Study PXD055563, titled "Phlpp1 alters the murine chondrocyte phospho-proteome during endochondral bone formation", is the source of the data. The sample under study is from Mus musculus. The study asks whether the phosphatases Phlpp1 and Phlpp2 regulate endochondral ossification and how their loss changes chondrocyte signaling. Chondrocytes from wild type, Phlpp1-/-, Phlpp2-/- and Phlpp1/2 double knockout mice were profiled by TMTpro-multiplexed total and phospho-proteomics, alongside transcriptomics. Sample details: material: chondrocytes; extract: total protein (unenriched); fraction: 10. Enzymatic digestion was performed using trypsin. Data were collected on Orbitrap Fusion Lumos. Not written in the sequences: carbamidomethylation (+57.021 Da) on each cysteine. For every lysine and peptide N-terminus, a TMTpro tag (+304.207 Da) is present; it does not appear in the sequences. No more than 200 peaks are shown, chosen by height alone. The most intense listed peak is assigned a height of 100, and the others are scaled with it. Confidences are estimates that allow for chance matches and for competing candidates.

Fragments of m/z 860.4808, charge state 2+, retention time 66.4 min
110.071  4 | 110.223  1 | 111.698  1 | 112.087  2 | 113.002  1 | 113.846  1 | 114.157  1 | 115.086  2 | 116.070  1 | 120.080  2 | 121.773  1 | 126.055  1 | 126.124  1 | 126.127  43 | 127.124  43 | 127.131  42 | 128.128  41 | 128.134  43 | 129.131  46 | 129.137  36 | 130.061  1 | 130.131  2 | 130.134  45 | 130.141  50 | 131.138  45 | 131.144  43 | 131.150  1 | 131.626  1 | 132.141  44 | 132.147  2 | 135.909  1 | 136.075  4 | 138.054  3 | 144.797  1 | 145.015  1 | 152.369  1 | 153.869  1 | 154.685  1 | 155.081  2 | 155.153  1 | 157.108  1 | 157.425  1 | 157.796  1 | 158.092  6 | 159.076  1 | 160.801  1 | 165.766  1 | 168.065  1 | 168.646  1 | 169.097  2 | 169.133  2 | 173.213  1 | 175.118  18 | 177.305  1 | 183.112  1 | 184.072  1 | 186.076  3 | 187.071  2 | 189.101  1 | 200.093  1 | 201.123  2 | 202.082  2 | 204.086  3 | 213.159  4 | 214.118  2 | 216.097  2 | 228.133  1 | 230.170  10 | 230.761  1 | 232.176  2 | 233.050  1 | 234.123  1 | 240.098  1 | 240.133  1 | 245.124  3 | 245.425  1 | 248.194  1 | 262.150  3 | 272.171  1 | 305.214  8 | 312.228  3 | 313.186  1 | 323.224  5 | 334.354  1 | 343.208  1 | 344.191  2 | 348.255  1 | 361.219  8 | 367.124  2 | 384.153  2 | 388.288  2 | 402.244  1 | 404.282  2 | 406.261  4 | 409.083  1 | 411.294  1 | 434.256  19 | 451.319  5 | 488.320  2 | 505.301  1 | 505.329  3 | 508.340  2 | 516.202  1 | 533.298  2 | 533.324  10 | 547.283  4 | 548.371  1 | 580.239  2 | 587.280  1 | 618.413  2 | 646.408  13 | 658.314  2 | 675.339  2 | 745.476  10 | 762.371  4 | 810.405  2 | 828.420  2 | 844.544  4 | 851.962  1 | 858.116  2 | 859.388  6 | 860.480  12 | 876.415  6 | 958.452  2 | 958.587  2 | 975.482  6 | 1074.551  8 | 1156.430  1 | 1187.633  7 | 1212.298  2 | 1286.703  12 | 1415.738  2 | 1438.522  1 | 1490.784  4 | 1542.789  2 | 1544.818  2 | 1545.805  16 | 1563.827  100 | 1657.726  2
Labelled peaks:
175.12	y1 +R
262.15	y2 +S
361.22	y3 +V
547.28	y5 +GE
675.34	y6 +Q
762.37	y7 +S
876.42	y8 +N
975.48	y9 +V
1074.55	y10 +V
1187.63	y11 +L
1286.70	y12 +V
434.26	b1 +E
533.32	b2 +V
646.41	b3 +L
745.48	b4 +V
844.54	b5 +V
958.59	b6 +N
157.11	y1-H2O
158.09	y1-NH3
245.12	y2-NH3
343.21	y3-H2O
344.19	y3-NH3
658.31	y6-NH3
958.45	y9-NH3
406.26	a1
505.33	a2
618.41	a3
851.96	precursor-NH3++
860.48	precursor++
312.23	VLV internal
313.19	VVN internal
411.29	VLVV internal
112.09	Imm-R-NH3
305.21	cleaved tag
126.12	tag reporter
126.13	tag reporter
127.12	tag reporter
127.13	tag reporter
128.13	tag reporter
128.13	tag reporter
129.13	tag reporter
129.14	tag reporter
130.13	tag reporter
130.13	tag reporter
130.14	tag reporter
131.14	tag reporter
131.14	tag reporter
131.15	tag reporter
132.14	tag reporter
132.15	tag reporter
Best hit: EVLVVNSQGEVSR
Estimated probability: 0.99
Elemental formula: C67[13C]7H127N19[15N]2O25
Explained intensity: 73%
Bonds covered: 11 of 12
Observed mass: 1718.947 Da
Residues whose order the peaks leave open: G9-E10